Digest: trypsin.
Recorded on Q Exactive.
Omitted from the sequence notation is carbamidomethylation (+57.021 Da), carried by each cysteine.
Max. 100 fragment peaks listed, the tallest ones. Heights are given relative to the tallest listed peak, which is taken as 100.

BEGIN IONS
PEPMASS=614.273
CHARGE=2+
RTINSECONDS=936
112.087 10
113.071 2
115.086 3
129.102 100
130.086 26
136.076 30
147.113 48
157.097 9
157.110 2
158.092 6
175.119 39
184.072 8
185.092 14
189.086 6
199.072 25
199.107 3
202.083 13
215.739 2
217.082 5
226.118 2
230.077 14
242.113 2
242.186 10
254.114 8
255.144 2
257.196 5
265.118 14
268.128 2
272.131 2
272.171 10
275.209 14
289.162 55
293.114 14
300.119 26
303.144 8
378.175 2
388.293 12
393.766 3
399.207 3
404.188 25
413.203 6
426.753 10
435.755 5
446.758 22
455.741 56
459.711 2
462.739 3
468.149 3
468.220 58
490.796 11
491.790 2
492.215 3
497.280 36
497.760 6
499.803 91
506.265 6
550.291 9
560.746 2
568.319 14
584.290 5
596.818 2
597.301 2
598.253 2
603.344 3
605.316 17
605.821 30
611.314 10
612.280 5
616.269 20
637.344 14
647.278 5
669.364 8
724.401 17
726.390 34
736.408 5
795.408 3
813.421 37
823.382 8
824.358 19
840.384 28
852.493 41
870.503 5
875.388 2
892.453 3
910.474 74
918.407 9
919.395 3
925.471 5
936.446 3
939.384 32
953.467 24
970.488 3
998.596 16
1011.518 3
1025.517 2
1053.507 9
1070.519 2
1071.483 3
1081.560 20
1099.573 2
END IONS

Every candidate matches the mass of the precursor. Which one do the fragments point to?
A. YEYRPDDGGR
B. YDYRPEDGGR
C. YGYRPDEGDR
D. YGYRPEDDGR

Candidate A. Series b and y, matched ions: 9 for A, 6 for B, 1 for C and 1 for D.

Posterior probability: 99%
Fragment matches:
- 112.087: imm(R-17)
- 136.076: imm(Y)
- 157.110: y1-18
- 158.092: y1-17
- 175.119: y1
- 230.077: internal DGG
- 265.118: a2
- 289.162: y3
- 293.114: b2
- 378.175: y7-17^2+
- 404.188: y4
- 459.711: y8-17^2+
- 468.220: y8^2+
- 598.253: y6-18
- 612.280: b4
- 616.269: y6
- 824.358: b6
- 918.407: y8-17
- 939.384: b7
Likely interfering peptide: DTTPSGTAPQPR (2+, m/z 614.30): b2 217.082, y2 272.171, y4 497.280, y5 568.319, y6 669.364, y7 726.390, y8 813.421, y9 910.474, y10 1011.518